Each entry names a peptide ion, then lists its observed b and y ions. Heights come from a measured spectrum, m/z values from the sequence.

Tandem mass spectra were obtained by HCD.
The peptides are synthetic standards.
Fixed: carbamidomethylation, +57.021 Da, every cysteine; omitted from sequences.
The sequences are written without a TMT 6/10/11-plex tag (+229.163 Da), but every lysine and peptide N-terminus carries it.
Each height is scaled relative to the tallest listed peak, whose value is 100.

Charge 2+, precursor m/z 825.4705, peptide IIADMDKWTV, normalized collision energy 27
343.2543[87.0] b1
456.3383[39.0] b2
527.3754[22.0] b3
623.3675[49.0] b7++
642.4024[76.0] b4
716.4072[100.0] b8++
762.4711[90.0] y4
766.9310[87.0] b9++
888.4698[81.0] b6
1008.5386[51.0] y6
1123.5656[19.0] y7
1194.6027[37.0] y8
1307.6866[51.0] y9

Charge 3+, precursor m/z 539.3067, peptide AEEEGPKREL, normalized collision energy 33
132.1019[1.0] y1
301.2073[4.0] b1
430.2499[11.0] b2
436.2818[3.0] y5++
464.7925[100.0] y6++
529.3138[47.0] y7++
559.2925[36.0] b3
593.8351[13.0] y8++
600.3373[9.0] b7++
658.3564[3.0] y9++
688.3351[36.0] b4
745.3566[5.0] b5

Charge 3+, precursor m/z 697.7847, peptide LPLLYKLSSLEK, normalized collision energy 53
343.2543[100.0] b1
376.2757[47.0] y1
440.3070[18.0] b2
505.3183[20.0] y2
553.3911[24.0] b3
618.4024[8.0] y3
666.4752[12.0] b4
705.4344[10.0] y4
713.4395[2.0] y8++
792.4664[11.0] y5
829.5385[2.0] b5
905.5505[6.0] y6

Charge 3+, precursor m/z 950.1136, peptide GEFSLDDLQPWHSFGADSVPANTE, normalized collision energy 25
249.1081[6.0] y2
363.1510[5.0] y3
531.2409[100.0] y5
630.3093[1.0] y6
807.8628[1.0] y15++
827.9068[4.0] b12++
871.4228[3.0] b13++
878.4457[2.0] b6
944.9570[3.0] b14++
973.4677[2.0] b15++
993.4727[4.0] b7
1008.9863[4.0] b16++
1066.4998[8.0] b17++
1110.0157[10.0] b18++
1159.5499[61.0] b19++
1234.6154[6.0] b9
1243.5950[3.0] b21++
1300.6163[3.0] b22++

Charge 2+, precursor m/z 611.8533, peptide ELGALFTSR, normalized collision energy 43
175.1190[75.0] y1
262.1510[17.0] y2
359.2128[68.0] b1
363.1987[10.0] y3
472.2969[16.0] b2
510.2671[9.0] y4
529.3184[44.0] b3
600.3555[100.0] b4
623.3511[7.0] y5
694.3882[3.0] y6
713.4395[55.0] b5
751.4097[14.0] y7
860.5079[11.0] b6
864.4938[21.0] y8
961.5556[2.0] b7

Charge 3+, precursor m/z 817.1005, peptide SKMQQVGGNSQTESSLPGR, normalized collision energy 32
329.1932[50.0] y3
467.2832[37.5] b4++
531.3125[100.0] b5++
580.8467[75.0] b6++
609.3575[25.0] b7++
616.3413[37.5] y6
637.8682[25.0] b8++
694.8896[37.5] b9++
738.4057[25.0] b10++
745.3839[12.5] y7
802.4349[37.5] b11++
846.4316[25.0] y8
917.4801[25.0] b13++
974.4902[12.5] y9
1004.5121[12.5] b15++
1061.0542[12.5] b16++
1061.5222[25.0] y10
1232.5865[12.5] y12
1289.6080[50.0] y13
1388.6764[12.5] y14